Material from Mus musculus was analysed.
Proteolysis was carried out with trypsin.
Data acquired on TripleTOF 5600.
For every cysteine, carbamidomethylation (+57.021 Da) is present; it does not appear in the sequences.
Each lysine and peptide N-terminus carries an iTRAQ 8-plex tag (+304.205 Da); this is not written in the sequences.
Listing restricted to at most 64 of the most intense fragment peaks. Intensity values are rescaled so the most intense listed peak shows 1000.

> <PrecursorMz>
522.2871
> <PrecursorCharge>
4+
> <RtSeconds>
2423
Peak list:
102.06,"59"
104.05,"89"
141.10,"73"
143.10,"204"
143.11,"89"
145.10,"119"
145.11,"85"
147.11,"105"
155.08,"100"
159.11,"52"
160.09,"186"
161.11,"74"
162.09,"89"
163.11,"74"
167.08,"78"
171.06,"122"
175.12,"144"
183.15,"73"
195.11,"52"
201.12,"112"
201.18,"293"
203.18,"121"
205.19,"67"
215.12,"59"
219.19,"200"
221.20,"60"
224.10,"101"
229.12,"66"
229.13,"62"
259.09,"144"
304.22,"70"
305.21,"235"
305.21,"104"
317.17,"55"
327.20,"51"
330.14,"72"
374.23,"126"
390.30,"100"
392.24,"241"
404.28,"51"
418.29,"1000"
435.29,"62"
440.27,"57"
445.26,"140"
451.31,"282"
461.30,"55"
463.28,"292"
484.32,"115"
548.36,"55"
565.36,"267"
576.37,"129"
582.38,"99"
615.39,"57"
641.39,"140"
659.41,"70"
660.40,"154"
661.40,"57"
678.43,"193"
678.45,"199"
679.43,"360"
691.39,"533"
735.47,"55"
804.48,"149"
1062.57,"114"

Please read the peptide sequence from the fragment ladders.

Precursor: m/z 522.2871; charge: 4+; neutral mass: 2085.119 Da.

y series (read from the C-terminus; start 19.018, water plus a proton):
y1 451.31: +432.29 = K(+304.21)
y2 565.36: +114.05 = N
y3 678.45: +113.09 = L/I
y4 735.47: +57.02 = G
Spacing between the final y ion and MH+: 1350.66 = an unresolved gap

b series, reading in from the N-terminus, initial value a proton (1.007):
b1 392.24: +391.23 = S with the terminal +304.21
b2 463.28: +71.04 = A
b3 576.37: +113.09 = L/I
b4 691.39: +115.02 = D
b5 804.48: +113.09 = L/I
b7 1062.57: +258.09 = maybe E + E

Between the cleavages of b 1062.57 and y 735.47, by the precursor mass: 289.09 = an unresolved gap

Putting the steps together: SALDL(258.09 Da)(289.09 Da)GLNK. This is not a full sequence. Mass does not tell L from I, so L stands for either.

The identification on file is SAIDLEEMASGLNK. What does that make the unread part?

- EE: calculated 258.085, observed 258.09
- MAS: calculated 289.110, observed 289.09
The peptide's calculated mass is 2085.124 Da.

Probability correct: 99%
Assigned peaks: E immonium at 102.06, M immonium at 104.05, tag ion at 305.21, b1 at 392.24, a2 at 435.29, y1 at 451.31, b2 at 463.28, y2 at 565.36, b3 at 576.37, y3 at 678.45, b4 at 691.39, y4 at 735.47, b5 at 804.48, b7 at 1062.57